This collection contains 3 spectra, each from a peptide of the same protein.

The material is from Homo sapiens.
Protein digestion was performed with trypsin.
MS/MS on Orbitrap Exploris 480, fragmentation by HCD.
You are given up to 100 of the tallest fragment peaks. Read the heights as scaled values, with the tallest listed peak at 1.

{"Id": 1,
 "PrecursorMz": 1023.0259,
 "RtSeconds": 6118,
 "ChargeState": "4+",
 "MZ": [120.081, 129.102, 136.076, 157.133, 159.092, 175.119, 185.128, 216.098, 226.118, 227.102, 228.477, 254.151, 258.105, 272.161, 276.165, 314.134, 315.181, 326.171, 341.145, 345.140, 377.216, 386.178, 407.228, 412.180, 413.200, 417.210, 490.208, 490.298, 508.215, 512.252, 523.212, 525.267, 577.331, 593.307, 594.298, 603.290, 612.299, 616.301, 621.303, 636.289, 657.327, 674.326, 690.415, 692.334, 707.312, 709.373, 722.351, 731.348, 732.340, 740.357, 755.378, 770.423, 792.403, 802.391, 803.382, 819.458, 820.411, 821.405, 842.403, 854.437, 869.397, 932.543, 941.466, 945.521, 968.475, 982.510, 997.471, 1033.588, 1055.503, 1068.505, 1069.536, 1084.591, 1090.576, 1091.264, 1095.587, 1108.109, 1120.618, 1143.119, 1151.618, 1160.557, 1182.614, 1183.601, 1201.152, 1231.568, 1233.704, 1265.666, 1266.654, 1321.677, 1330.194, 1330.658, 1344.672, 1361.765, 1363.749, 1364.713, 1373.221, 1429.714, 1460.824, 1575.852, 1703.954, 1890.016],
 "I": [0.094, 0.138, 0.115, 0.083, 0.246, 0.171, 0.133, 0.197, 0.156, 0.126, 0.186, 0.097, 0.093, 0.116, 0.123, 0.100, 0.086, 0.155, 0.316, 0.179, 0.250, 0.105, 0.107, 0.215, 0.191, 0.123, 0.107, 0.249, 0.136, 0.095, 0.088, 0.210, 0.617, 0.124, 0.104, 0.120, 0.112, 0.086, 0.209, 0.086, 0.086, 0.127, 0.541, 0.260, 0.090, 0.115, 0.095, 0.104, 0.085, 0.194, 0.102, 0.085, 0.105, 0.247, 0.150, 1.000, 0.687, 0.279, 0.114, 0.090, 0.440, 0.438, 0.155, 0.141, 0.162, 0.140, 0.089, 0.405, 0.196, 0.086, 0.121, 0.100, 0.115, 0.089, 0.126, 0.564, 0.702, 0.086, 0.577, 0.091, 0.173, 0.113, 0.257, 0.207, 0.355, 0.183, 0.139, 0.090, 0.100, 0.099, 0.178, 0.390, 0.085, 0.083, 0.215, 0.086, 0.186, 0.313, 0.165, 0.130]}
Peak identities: {"y7": 819.46, "y10": 1120.62, "y5": 577.33, "y20++": 1151.62, "y19++": 1108.11, "y6": 690.42, "y8": 932.54, "y9": 1033.59, "y12": 1361.77, "y11": 1233.70, "int PQD": 341.15, "y14": 1575.85, "b6": 692.33, "y21++": 1201.15, "y3": 377.22, "y4": 490.30, "b7-H2O": 802.39, "immonium W": 159.09, "int PQDA": 412.18, "y24++": 1373.22, "int PQDAL": 525.27, "b5": 621.30, "b11": 1231.57, "int SQ": 216.10, "int EVSP": 413.20, "y13": 1460.82, "y22++": 1265.67, "int SQE": 345.14, "b12": 1344.67, "y1": 175.12, "y15": 1703.95, "int QP": 226.12, "int PEV": 326.17, "b7-NH3": 803.38, "y16++": 945.52, "int ASYW": 508.22, "b2": 185.13, "y16": 1890.02, "b6-H2O": 674.33, "int PE": 227.10, "a5": 593.31, "y2": 276.17, "b4-H2O": 417.21, "b5-H2O": 603.29, "b3": 272.16, "immonium Y": 136.08, "y29+++": 1090.58, "int PQDALS": 612.30, "int PEVWKD": 755.38, "int SPE": 314.13, "b3-H2O": 254.15, "int PEVW": 512.25, "int WK": 315.18, "y20-NH3++": 1143.12, "y24-NH3++": 1364.71, "a2": 157.13}
Shortlist:
1. LASYWAQPQDALSQEVSPEVWKDVQLSTIELSITTR, probability 99%

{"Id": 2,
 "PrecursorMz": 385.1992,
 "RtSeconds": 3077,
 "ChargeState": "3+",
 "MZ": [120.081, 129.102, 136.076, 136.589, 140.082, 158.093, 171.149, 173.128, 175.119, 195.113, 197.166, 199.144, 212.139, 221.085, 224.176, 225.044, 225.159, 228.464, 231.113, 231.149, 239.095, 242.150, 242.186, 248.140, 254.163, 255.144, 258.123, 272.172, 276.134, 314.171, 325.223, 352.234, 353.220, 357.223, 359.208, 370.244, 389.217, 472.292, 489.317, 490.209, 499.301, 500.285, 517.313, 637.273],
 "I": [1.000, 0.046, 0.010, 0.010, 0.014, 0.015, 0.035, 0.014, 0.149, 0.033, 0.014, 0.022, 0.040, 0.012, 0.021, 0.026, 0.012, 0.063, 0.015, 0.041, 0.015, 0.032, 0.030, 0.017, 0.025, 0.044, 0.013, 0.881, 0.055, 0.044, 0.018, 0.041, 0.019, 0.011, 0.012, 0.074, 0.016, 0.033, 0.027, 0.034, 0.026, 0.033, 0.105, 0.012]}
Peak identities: {"immonium F": 120.08, "y2": 272.17, "y1": 175.12, "b4": 517.31, "b3": 370.24, "int QF": 276.13, "y2-NH3": 255.14, "b3-H2O": 352.23, "y4": 490.21, "b4-NH3": 500.29, "int LQ": 242.15, "b2": 242.19, "a4": 489.32, "b4-H2O": 499.30, "y2-H2O": 254.16, "b2-H2O": 224.18, "b3-NH3": 353.22, "int QF-CO": 248.14, "int LQF": 389.22, "y1-NH3": 158.09, "b2-NH3": 225.16, "y5": 637.27, "y2++": 136.59}
Shortlist:
1. KLQFFCDPR, probability 99%

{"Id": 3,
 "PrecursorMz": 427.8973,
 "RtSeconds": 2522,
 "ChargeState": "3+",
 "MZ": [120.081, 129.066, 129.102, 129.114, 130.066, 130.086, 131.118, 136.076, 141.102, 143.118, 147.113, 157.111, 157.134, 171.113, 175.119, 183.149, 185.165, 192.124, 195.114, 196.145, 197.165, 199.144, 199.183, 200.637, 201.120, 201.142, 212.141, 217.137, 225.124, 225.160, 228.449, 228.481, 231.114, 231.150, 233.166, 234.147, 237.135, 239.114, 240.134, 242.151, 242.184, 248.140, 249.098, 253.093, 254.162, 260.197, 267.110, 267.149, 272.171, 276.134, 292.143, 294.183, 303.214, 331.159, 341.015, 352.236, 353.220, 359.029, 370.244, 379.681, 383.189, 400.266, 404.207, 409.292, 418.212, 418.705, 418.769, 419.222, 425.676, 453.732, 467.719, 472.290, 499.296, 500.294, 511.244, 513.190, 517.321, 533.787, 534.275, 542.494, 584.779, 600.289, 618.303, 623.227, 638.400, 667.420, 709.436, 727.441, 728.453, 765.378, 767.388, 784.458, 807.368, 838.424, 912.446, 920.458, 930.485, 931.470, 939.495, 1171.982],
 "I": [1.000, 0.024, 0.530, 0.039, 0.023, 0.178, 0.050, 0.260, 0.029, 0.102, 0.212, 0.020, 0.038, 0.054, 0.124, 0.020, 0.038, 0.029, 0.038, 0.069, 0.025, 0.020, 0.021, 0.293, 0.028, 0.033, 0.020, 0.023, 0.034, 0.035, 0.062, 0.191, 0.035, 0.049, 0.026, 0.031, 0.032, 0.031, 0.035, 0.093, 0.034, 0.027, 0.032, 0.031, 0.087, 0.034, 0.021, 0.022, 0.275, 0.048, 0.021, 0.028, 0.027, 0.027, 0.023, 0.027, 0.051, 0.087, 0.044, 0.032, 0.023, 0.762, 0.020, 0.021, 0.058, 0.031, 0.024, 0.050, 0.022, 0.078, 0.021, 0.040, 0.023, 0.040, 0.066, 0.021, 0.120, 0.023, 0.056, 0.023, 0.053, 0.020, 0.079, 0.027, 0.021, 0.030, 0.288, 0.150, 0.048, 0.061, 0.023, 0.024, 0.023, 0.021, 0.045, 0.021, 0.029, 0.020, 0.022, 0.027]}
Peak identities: {"immonium F": 120.08, "y3": 400.27, "y1-H2O": 129.10, "y3++": 200.64, "y1": 147.11, "y1-NH3": 130.09, "b4": 517.32, "int LQ": 242.15, "int PR": 254.16, "y5": 618.30, "y6": 765.38, "b3-NH3": 353.22, "int QF": 276.13, "y7": 912.45, "b3": 370.24, "b4-NH3": 500.29, "immonium R": 129.11, "b2-NH3": 225.16, "b2": 242.18, "y3-NH3++": 192.12, "int QF-CO": 248.14, "b3-H2O": 352.24, "y2": 303.21, "b4-H2O": 499.30, "y6++": 383.19, "b6": 767.39, "y5-H2O": 600.29}
Shortlist:
1. KLQFFCDPRK, probability 99%

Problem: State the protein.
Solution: Acylglycerol kinase, mitochondrial (AGK, Q53H12).

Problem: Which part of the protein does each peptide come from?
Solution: LASYWAQPQDALSQEVSPEVWKDVQLSTIELSITTR (283-318), KLQFFCDPR (403-411), KLQFFCDPRK (403-412).

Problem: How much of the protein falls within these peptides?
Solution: That is 46 of 422 residues, so 11%.